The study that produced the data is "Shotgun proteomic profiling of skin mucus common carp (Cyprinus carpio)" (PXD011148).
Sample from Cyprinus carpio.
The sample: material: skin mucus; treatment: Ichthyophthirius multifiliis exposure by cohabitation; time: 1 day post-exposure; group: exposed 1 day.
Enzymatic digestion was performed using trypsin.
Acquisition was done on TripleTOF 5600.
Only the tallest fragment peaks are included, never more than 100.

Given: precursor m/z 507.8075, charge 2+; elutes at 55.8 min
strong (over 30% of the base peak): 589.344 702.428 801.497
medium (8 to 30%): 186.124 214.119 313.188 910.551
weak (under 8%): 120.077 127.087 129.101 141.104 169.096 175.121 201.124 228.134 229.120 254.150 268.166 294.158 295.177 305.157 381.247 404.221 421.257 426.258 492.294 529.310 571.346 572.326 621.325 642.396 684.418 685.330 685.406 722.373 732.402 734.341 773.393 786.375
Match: NVVLPAVFR
Reliability: confident
Close rivals: none
Mods: none
Chemical formula: C48H79N13O11
Monoisotopic mass: 1013.6022 Da
Matched intensity: 84%
Cleavages seen: 6 of 8
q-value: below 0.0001
Precursor neutral mass: 1013.600 Da
Residues whose order the peaks leave open: N1-V2, V7-F8
Interpreted peaks: 141.104: int PA-CO; 169.096: int PA; 175.121: y1; 186.124: a2; 214.119: b2; 268.166: int PAV; 295.177: y5(2+); 305.157: y2-NH3; 313.188: b3; 381.247: int VLPA; 421.257: y3; 492.294: y4; 572.326: y5-NH3; 589.344: y5; 685.406: y6-NH3; 702.428: y6; 801.497: y7